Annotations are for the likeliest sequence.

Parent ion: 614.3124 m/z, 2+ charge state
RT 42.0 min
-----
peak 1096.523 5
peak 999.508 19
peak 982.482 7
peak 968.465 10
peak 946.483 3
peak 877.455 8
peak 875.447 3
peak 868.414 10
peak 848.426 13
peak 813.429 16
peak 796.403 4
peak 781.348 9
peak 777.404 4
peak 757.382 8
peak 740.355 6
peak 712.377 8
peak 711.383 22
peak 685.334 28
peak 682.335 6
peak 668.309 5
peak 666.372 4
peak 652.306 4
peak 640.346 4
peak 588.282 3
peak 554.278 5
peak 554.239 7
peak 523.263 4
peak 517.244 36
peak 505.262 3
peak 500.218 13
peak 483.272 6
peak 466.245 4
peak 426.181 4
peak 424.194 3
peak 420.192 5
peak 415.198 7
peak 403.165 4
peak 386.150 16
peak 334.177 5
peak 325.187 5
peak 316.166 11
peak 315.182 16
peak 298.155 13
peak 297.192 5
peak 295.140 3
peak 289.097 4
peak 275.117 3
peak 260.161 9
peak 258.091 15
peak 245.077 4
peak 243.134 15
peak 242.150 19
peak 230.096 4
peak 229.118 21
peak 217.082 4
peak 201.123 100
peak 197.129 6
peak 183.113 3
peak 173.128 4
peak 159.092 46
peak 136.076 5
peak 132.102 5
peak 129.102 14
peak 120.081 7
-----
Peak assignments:
132.102,y_1
159.092,imm W
201.123,a_2
229.118,b_2
230.096,internal-PC(cam)-28
242.150,y_2-18
243.134,y_2-17
258.091,internal-PC(cam)
260.161,y_2
289.097,internal-C(cam)Q
297.192,internal-KPA
315.182,internal-WK
386.150,internal-PC(cam)Q
403.165,y_3-17
415.198,b_3
420.192,y_3
426.181,internal-PAPC(cam)
483.272,internal-WKPA
500.218,y_4-17
517.244,y_4
554.239,internal-PAPC(cam)Q
588.282,y_5
640.346,b_5
668.309,y_6-17
685.334,y_6
711.383,b_6
796.403,y_7-17
813.429,y_7
968.465,b_8
982.482,y_8-17
999.508,y_8
1096.523,b_9
Suggested sequence: DIWKPAPC(cam)QI 0.99
PTMs: carbamidomethylation on C8
Elemental formula: C56H86N14O15S
Theoretical neutral mass: 1226.6118 Da
Bond coverage: 8 of 9
Species: Homo sapiens
Specificity: one end was not made by the enzyme
Order not shown by the fragments: D1-I2

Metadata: Taxonomy: Homo sapiens. Protease used: trypsin. Acquisition details: instrument Orbitrap Fusion Lumos, fragmentation HCD.